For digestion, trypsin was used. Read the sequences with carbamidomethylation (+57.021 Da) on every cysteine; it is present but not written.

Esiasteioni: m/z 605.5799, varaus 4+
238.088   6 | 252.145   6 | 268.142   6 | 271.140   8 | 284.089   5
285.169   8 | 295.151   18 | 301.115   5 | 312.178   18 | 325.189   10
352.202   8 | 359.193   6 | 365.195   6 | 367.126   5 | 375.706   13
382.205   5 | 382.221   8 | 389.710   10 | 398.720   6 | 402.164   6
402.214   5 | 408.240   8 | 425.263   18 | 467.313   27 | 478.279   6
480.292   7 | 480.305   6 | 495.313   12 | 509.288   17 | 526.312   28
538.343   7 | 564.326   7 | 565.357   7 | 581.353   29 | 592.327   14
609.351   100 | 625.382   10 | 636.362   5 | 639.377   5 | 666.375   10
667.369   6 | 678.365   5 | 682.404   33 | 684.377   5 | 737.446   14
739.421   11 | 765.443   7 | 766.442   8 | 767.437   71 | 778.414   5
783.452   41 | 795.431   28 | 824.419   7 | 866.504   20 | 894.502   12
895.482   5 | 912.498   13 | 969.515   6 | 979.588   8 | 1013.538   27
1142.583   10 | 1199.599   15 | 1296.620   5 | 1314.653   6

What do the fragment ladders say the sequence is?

For the precursor at m/z 605.5799 in charge state 4+, the neutral mass is 2418.290 Da.

The y series is read from the C-terminus and starts from water plus a proton (19.018):
y2 312.178: +293.160 = a gap, perhaps H + R
y3 425.263: +113.085 = L/I
y4 526.312: +101.049 = T
y5 625.382: +99.070 = V
y6 682.404: +57.022 = G
y7 783.452: +101.048 = T
y8 912.498: +129.046 = E
y9 1013.538: +101.040 = T
y10 1142.583: +129.045 = E
y11 1199.599: +57.016 = G
MH+ - last y ion: 1219.70 = residues not identified by this step

In the b series, reading runs from the N-terminus and begins at a proton (1.007):
b ion 285.169: +284.162 = a gap, perhaps Q + R
b ion 382.221: +97.052 = P
b ion 495.313: +113.092 = L/I
b ion 609.351: +114.038 = N
b ion 795.431: +186.080 = W
b ion 894.502: +99.071 = V

The complement of y 1199.599 lies 326.20 from b 894.502: residues not identified by this step

That gives <284.162>PLNWV<326.20>GETETGVTL<293.160>; these steps do not settle the rest. I and L are not distinguished.

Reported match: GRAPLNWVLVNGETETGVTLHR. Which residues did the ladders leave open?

284.162 = GRA (calculated 284.160)
326.20 = LVN (calculated 326.195)
293.160 = HR (calculated 293.160)
Calculated mass 2418.277 Da; observed 2418.290 Da.

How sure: confident, 99%
Assigned peaks: b3-NH3 268.142 | VNG internal 271.140 | b3 285.169 | y2-NH3 295.151 | NGE internal 301.115 | y2 312.178 | PLN internal 325.189 | TLH internal 352.202 | TGVT internal 359.193 | b4-NH3 365.195 | b4 382.221 | b7-NH3²⁺ 389.710 | NGET internal 402.164 | y3-NH3 408.240 | y3 425.263 | a5 467.313 | b5-NH3 478.279 | b5 495.313 | y4-NH3 509.288 | y4 526.312 | a6 581.353 | b6-NH3 592.327 | b6 609.351 | y5 625.382 | y6 682.404 | y7-H2O 765.443 | a7 767.437 | b7-NH3 778.414 | y7 783.452 | b7 795.431 | a8 866.504 | b8 894.502 | y8-NH3 895.482 | y8 912.498 | y9 1013.538 | y10 1142.583 | y11 1199.599 | y12-NH3 1296.620